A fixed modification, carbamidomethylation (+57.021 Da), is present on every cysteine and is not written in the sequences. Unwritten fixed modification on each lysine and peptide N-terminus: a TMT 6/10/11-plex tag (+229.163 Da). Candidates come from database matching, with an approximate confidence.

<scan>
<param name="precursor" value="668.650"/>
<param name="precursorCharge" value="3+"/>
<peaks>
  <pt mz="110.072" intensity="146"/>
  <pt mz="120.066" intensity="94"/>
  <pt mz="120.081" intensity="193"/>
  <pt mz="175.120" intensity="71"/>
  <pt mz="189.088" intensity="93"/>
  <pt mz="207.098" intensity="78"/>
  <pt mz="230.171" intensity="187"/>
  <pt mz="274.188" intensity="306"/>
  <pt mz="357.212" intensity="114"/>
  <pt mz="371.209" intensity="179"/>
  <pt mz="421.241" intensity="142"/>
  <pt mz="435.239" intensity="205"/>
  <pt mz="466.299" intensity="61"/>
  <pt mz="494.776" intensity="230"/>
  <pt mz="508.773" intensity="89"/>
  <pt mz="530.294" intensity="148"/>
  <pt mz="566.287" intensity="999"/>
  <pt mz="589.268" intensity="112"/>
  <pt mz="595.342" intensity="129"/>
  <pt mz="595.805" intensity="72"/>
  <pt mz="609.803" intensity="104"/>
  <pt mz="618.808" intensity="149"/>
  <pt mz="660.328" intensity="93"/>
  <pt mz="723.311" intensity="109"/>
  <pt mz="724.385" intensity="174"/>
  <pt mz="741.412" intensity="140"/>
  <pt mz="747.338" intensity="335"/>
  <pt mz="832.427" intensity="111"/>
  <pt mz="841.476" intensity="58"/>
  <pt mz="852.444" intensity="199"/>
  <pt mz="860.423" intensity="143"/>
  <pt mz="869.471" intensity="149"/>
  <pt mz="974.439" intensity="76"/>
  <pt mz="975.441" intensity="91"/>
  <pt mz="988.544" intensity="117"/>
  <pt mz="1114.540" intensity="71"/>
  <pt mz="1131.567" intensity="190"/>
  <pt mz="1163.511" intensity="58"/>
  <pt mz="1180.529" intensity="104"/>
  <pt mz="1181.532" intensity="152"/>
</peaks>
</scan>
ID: none found
Observed mass: 2002.928 Da

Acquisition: Sampled organism(s): Mus musculus. Recorded for this sample: strain: C57BL/6J; material: pancreatic islets.